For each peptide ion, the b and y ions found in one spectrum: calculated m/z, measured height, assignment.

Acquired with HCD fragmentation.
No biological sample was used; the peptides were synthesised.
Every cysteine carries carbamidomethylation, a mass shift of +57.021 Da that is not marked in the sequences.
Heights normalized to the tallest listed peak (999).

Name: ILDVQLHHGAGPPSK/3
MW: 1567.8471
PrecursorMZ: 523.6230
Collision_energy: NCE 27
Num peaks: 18
147.1128 26 y1
227.1754 114 b2
331.1976 9 y3
342.2024 43 b3
375.6983 23 y8++
428.2504 14 y4
444.2278 38 y9++
485.2718 12 y5
500.7698 46 y10++
564.7991 54 y11++
571.3093 14 b11++
613.3304 44 y7
614.3333 151 y12++
671.8467 999 y13++
728.3888 433 y14++
750.3893 58 y8
887.4482 42 y9
1000.5323 10 y10

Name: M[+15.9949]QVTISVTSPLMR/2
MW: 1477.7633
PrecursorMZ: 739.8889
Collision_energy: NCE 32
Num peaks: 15
175.1190 159 y1
276.1013 594 b2
375.1697 589 b3
476.2173 100 b4
516.2963 103 y4
589.3014 33 b5
603.3283 164 y5
704.3760 334 y6
803.4444 213 y7
876.4495 28 b8
890.4764 918 y8
1003.5605 390 y9
1104.6082 999 y10
1203.6765 409 y11
1331.7351 36 y12

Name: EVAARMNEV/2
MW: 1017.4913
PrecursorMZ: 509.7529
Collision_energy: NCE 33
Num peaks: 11
118.0863 130 y1
229.1183 225 b2
300.1554 11 b3
361.1718 13 y3
648.3134 99 y5
658.3341 15 b6
719.3505 219 y6
772.3770 81 b7
790.3876 999 y7
889.4560 37 y8
901.4196 60 b8

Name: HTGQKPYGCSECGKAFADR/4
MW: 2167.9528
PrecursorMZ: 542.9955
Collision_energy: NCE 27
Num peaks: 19
175.1190 327 y1
239.1139 443 b2
406.7061 200 b7++
424.1939 180 b4
462.7214 303 y8++
508.2514 294 y4
515.2322 202 b9++
527.2427 447 y9++
539.8976 736 y14+++
552.2889 151 b5
554.5768 155 b15+++
579.2885 571 y5
644.2893 726 y17+++
649.3416 147 b6
665.6210 480 b18+++
677.9719 999 y18+++
679.2848 499 y12++
760.8165 380 y13++
809.3428 594 y14++

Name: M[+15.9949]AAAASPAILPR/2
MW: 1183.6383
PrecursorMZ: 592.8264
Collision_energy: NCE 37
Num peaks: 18
175.1190 87 y1
219.0798 999 b2
272.1717 270 y2
290.1169 584 b3
333.7185 66 y6++
361.1540 148 b4
377.2345 6 y7++
385.2558 149 y3
432.1911 22 b5
498.3398 57 y4
519.2231 9 b6
569.3770 64 y5
666.4297 646 y6
753.4617 535 y7
824.4988 611 y8
895.5359 767 y9
966.5731 542 y10
1037.6102 119 y11

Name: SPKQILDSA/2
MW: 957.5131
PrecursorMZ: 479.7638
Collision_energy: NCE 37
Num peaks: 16
177.0870 954 y2
185.0921 145 b2
221.1264 18 b4++
277.6685 39 b5++
292.1139 65 y3
313.1870 284 b3
334.2105 26 b6++
391.7240 85 b7++
435.2400 7 b8++
436.2478 12 y8++
441.2456 745 b4
554.3297 999 b5
667.4138 217 b6
774.4356 26 y7
782.4407 178 b7
869.4727 18 b8

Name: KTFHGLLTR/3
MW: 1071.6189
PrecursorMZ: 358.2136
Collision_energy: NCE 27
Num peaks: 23
175.1190 109 y1
195.1290 11 y3++
230.1499 3 b2
251.6710 11 y4++
257.6423 93 b4++
276.1666 165 y2
280.1818 5 y5++
286.1530 43 b5++
342.6950 20 b6++
348.7112 999 y6++
377.2183 21 b3
389.2507 528 y3
399.2371 11 b7++
422.2454 164 y7++
449.7609 3 b8++
472.7693 511 y8++
502.3347 174 y4
514.2772 16 b4
559.3562 702 y5
571.2987 28 b5
684.3828 8 b6
696.4152 172 y6
843.4835 6 y7

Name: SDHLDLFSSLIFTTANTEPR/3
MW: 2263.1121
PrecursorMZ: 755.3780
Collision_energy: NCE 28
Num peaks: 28
175.1190 104 y1
272.1717 579 y2
340.1252 33 b3
401.2143 139 y3
414.6980 26 b7++
445.2223 46 y8++
453.2092 40 b4
501.7300 115 b9++
502.2620 148 y4
518.7565 74 y9++
558.2720 181 b10++
568.2361 34 b5
614.8140 166 b11++
616.3049 514 y5
681.3203 176 b6
687.3420 664 y6
688.3483 238 b12++
738.8721 32 b13++
788.3897 682 y7
789.3959 243 b14++
828.3887 239 b7
889.4374 843 y8
915.4207 88 b8
1002.4527 253 b9
1036.5059 999 y9
1115.5367 464 b10
1149.5898 273 y10
1228.6208 387 b11

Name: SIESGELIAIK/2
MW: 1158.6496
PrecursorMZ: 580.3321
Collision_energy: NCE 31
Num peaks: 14
147.1128 202 y1
201.1234 633 b2
260.1969 153 y2
330.1660 131 b3
331.2340 299 y3
417.1980 20 b4
444.3181 146 y4
557.4021 149 y5
686.4447 56 y6
716.3461 17 b7
743.4662 262 y7
830.4982 632 y8
900.4673 42 b9
959.5408 999 y9

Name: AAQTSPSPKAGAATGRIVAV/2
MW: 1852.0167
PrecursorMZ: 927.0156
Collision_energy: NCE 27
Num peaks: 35
143.0815 72 b2
189.1234 16 y2
271.1401 260 b3
372.1878 211 b4
459.2198 269 b5
556.2725 27 b6
605.8669 187 y13++
614.3984 86 y6
643.3046 82 b7
649.3830 42 y14++
697.9094 900 y15++
715.4461 87 y7
726.8813 157 b16++
741.4254 500 y16++
783.4233 234 b17++
786.4832 134 y8
791.9492 503 y17++
832.9576 822 b18++
855.9785 452 y18++
857.5203 52 y9
868.4761 608 b19++
891.4971 195 y19++
914.5418 347 y10
939.4894 170 b10
985.5789 358 y11
996.5109 33 b11
1067.5480 58 b12
1113.6738 45 y12
1138.5851 45 b13
1210.7267 472 y13
1239.6328 42 b14
1297.7587 99 y14
1394.8114 999 y15
1481.8435 239 y16
1582.8911 130 y17

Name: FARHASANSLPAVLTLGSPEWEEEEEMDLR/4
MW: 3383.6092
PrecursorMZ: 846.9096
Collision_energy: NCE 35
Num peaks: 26
175.1190 313 y1
288.2030 999 y2
371.1932 70 b7++
403.2299 89 y3
428.2146 271 b8++
471.7307 454 b9++
512.2728 63 b4
528.2727 246 b10++
534.2704 143 y4
576.7991 152 b11++
612.3176 360 b12++
661.8518 252 b13++
663.3130 170 y5
670.3420 70 b6
718.3939 50 b14++
741.3791 80 b7
792.3557 189 y6
855.4220 74 b8
921.3982 226 y7
942.4540 94 b9
1050.4408 190 y8
1055.5381 463 b10
1179.4834 182 y9
1223.6279 77 b12
1365.5627 182 y10
1591.6581 107 y12

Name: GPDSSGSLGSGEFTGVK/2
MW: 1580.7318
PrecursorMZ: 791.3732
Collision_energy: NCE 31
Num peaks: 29
147.1128 146 y1
155.0815 206 b2
246.1812 48 y2
270.1085 563 b3
303.2027 183 y3
357.1405 256 b4
404.2504 193 y4
444.1725 119 b5
501.1940 72 b6
551.3188 180 y5
588.2260 58 b7
656.8226 10 y14++
680.3614 47 y6
701.3101 76 b8
737.3828 181 y7
758.3315 24 b9
762.8625 82 y16++
824.4149 224 y8
881.4363 999 y9
994.5204 350 y10
1031.4276 15 b12
1081.5524 247 y11
1138.5739 490 y12
1178.4960 10 b13
1225.6060 314 y13
1312.6379 188 y14
1336.5652 14 b15
1427.6649 132 y15
1435.6335 10 b16

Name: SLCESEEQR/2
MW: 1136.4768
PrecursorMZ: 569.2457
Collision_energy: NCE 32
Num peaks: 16
175.1190 77 y1
201.1234 239 b2
303.1775 182 y2
324.6510 10 y5++
361.1540 98 b3
432.2201 139 y3
469.1876 343 y7++
490.1966 13 b4
525.7297 19 y8++
561.2627 143 y4
577.2286 2 b5
648.2947 751 y5
777.3373 580 y6
835.3138 2 b7
937.3680 999 y7
1050.4520 4 y8

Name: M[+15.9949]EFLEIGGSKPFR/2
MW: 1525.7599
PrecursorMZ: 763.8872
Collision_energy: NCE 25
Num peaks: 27
175.1190 75 y1
277.0853 353 b2
322.1874 9 y2
419.2401 317 y3
424.1537 550 b3
431.2507 15 y8++
495.7720 53 y9++
537.2377 208 b4
547.3351 61 y4
552.3140 47 y10++
625.8482 344 y11++
634.3671 55 y5
666.2803 331 b5
690.3695 16 y12++
691.3886 180 y6
748.4100 999 y7
779.3644 148 b6
836.3859 43 b7
861.4941 637 y8
893.4073 15 b8
980.4393 30 b9
990.5367 614 y9
1103.6207 399 y10
1108.5343 52 b10
1250.6892 322 y11
1352.6555 27 b12
1379.7318 13 y12